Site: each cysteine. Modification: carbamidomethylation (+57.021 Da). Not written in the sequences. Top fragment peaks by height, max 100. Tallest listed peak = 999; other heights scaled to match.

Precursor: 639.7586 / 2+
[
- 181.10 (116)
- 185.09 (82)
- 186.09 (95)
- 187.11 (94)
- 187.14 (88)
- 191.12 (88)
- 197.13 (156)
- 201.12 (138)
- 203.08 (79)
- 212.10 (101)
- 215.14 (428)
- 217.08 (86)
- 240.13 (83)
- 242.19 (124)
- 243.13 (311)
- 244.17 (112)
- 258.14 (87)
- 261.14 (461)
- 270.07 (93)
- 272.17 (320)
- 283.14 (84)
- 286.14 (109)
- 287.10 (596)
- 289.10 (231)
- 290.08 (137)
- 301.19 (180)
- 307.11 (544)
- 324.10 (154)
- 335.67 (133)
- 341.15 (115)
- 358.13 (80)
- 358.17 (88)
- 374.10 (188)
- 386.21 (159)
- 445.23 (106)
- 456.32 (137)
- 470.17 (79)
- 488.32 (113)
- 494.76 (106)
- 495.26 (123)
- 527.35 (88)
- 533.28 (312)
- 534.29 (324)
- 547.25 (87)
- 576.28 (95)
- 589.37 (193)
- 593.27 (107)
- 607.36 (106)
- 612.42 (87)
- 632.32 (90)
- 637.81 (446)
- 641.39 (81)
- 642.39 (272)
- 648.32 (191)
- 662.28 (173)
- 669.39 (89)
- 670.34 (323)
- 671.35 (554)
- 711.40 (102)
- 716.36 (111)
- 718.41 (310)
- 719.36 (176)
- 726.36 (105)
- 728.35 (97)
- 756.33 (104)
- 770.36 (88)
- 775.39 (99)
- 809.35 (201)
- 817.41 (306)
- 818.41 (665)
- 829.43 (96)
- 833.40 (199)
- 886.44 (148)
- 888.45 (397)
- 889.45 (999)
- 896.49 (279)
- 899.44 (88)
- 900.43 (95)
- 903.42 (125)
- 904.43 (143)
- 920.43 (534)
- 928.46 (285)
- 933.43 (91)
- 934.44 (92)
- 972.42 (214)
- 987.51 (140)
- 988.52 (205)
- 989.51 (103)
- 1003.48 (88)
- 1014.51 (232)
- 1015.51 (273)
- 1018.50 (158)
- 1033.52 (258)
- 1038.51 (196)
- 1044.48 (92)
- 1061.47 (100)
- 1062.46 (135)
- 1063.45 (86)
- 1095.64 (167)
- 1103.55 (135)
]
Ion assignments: 307.11 = y_2 +CQ; 470.17 = y_3 +Y; 217.08 = b_2 +TD; 547.25 = b_4 +KW[+15.9949]; 662.28 = b_5 +D; 809.35 = b_6 +F; 972.42 = b_7 +Y; 289.10 = y_2-H2O; 290.08 = y_2-NH3
Peptide call: TDKW[+15.9949]DFYCQ
P(correct): 40%
Neutral mass: 1277.503 Da

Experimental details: The sample material stems from Homo sapiens. Six colorectal cancer cell lines were exposed to lipopolysaccharide or left untreated to mimic perioperative bacterial product exposure. Their secretomes were split into soluble and extracellular vesicle fractions and profiled by label-free proteomics. Sample details: health: colorectal cancer. Proteins were subjected to digestion with trypsin. The mass spectrometer used was Q Exactive, with HCD as the fragmentation method.